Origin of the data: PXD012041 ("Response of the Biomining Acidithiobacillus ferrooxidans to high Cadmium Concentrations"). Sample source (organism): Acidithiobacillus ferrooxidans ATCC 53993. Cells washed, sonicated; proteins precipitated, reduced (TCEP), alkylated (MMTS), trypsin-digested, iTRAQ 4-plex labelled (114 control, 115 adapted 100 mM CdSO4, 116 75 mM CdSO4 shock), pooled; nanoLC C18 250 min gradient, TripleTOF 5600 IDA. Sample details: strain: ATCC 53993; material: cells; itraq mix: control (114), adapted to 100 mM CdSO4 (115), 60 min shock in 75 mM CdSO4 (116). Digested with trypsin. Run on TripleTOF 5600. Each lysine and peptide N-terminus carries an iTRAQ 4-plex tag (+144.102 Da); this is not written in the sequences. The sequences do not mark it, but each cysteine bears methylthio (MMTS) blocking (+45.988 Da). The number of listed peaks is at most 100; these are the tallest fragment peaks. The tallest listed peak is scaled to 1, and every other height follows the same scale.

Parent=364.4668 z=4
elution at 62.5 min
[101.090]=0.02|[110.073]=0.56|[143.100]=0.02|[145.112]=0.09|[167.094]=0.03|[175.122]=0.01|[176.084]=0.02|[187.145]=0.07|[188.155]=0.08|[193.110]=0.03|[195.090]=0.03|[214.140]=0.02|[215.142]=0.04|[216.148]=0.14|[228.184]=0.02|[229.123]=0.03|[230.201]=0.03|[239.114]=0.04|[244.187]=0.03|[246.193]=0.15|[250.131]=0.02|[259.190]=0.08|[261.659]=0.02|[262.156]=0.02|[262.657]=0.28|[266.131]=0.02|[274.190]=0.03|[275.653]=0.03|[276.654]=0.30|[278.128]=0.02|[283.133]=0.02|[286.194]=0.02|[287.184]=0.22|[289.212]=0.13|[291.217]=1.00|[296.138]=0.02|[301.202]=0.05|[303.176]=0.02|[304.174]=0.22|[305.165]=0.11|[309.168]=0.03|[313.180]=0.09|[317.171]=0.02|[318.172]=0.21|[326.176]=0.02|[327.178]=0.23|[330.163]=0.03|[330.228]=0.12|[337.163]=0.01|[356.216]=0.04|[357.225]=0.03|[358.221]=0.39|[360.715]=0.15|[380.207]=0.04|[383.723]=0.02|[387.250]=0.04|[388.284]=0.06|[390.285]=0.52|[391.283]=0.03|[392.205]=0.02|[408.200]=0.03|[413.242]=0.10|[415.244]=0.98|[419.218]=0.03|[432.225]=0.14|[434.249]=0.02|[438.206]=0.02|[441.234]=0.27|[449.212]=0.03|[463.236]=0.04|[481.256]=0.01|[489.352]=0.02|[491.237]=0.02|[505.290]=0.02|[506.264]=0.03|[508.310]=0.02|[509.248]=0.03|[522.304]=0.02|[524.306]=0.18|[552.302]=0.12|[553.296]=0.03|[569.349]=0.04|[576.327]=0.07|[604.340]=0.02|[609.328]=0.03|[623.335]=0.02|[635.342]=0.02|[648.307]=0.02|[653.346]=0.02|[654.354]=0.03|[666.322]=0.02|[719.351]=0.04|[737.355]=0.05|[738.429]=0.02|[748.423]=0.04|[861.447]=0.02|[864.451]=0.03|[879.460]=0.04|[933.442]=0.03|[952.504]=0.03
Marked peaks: 110.073 -> Imm-H | 188.155 -> a1 | 216.148 -> b1 | 239.114 -> int. HT | 259.190 -> a2 | 274.190 -> y1-NH3 | 276.654 -> b5 2+ | 278.128 -> int. GHT-H2O | 287.184 -> b2 | 291.217 -> y1 | 296.138 -> int. GHT | 318.172 -> b6-H2O 2+ | 327.178 -> b6 2+ | 330.228 -> a3 | 337.163 -> int. AAGH | 358.221 -> b3 | 383.723 -> b7 2+ | 387.250 -> a4 | 390.285 -> y2 | 413.242 -> int. LDAL | 415.244 -> b4 | 432.225 -> b8-H2O 2+ | 441.234 -> b8 2+ | 524.306 -> a5 | 552.302 -> b5 | 576.327 -> y10-NH3 2+ | 635.342 -> b6-H2O | 653.346 -> b6 | 748.423 -> b7-H2O | 952.504 -> b9
Peptide call: AAAGHTLDALVK (prob. 0.99)
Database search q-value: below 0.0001
Organism: Acidithiobacillus ferrooxidans